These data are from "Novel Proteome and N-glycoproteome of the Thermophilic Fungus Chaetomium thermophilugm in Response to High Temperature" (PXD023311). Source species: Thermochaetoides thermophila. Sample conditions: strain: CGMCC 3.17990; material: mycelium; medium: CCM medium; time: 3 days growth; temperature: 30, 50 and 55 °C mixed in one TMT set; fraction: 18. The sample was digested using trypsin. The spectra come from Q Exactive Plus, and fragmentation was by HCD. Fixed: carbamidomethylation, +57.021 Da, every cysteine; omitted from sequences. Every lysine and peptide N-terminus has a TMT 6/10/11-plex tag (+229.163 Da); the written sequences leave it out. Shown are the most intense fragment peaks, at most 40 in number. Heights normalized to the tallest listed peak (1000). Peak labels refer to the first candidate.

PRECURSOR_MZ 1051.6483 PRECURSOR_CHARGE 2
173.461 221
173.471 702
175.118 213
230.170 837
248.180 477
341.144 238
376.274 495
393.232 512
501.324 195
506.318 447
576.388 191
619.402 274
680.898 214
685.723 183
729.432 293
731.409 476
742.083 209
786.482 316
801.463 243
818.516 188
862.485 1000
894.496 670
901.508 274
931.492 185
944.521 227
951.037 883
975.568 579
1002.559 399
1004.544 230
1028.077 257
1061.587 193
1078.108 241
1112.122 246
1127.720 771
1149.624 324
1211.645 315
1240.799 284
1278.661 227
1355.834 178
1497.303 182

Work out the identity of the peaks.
{"y1": 376.274, "y3": 576.388, "y5": 818.516, "y8": 1127.720, "y9": 1240.799, "y10": 1355.834, "b1": 393.232, "b2": 506.318, "b3": 619.402, "b5": 862.485, "b6": 975.568, "whole tag": 230.170}

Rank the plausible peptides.
- YILQDLPIVIESLK [0.99]

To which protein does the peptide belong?
O-methyltransferase-like protein (CTHT_0039970, G0S8Q5, Chaetomium thermophilum), residues 257 to 270.

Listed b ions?
b1, b2, b3, b5 and b6.

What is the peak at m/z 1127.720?
For m/z 1127.720, the assignment is y8: the last 8 residues (PIVIESLK), charge 1+.